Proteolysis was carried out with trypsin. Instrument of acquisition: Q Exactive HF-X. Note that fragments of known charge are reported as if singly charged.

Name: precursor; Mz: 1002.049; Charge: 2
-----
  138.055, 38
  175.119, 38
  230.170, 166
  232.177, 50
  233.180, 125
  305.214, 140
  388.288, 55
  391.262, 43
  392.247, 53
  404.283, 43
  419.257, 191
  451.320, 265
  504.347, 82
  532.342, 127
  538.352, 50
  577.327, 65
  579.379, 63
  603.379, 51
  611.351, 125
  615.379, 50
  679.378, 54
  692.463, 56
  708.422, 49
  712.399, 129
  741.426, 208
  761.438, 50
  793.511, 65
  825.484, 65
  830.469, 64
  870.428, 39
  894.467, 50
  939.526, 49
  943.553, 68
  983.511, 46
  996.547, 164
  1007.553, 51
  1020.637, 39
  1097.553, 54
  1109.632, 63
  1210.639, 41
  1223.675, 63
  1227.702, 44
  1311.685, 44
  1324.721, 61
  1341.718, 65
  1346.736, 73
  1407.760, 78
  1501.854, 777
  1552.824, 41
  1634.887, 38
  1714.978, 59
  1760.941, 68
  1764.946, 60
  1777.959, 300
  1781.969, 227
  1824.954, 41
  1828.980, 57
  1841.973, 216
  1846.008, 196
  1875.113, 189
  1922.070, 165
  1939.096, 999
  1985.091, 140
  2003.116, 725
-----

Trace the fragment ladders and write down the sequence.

A precursor at m/z 1002.049 with charge 2+ means a neutral mass of 2002.083 Da.

From the C-terminus, the y series, with water plus one proton (19.018) as its origin:
y1 451.320: +432.302 = K(+304.21)
y2 611.351: +160.031 = C(+57.02)
y3 712.399: +101.048 = T
y4 825.484: +113.085 = L/I
y5 939.526: +114.042 = N
y6 996.547: +57.021 = G
y7 1109.632: +113.085 = L/I
y8 1223.675: +114.043 = N
y9 1324.721: +101.046 = T
Taking the last y ion from MH+ leaves 678.37 = an open gap

b series | from N-terminus | start H+ (1.007):
b1 419.257: +418.250 = N with the terminal +304.21
b2 532.342: +113.085 = L/I
b3 679.378: +147.036 = M(+15.99)
b5 894.467: +215.089 = possibly N + T, or Q + S
b6 1007.553: +113.086 = L/I

The match is the peptide [TMTpro]-NLM[Oxidation]TNLGNLTC[Carbamidomethyl]K[TMTpro]. Its calculated mass is 2002.084 Da. Telling L from I takes more than these masses.

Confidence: almost certain, 99%
Ions assigned:
451.320 y1
419.257 b1
996.547 y6
305.214 intact tag
712.399 y3
532.342 b2
611.351 y2
504.347 a2
1407.760 y10-CH4SO
943.553 b6-CH4SO
825.484 y4
830.469 b5-CH4SO
1109.632 y7
1223.675 y8
1324.721 y9
679.378 b3
1007.553 b6
894.467 b5
615.379 b3-CH4SO
939.526 y5
1227.702 b9-CH4SO
391.262 a1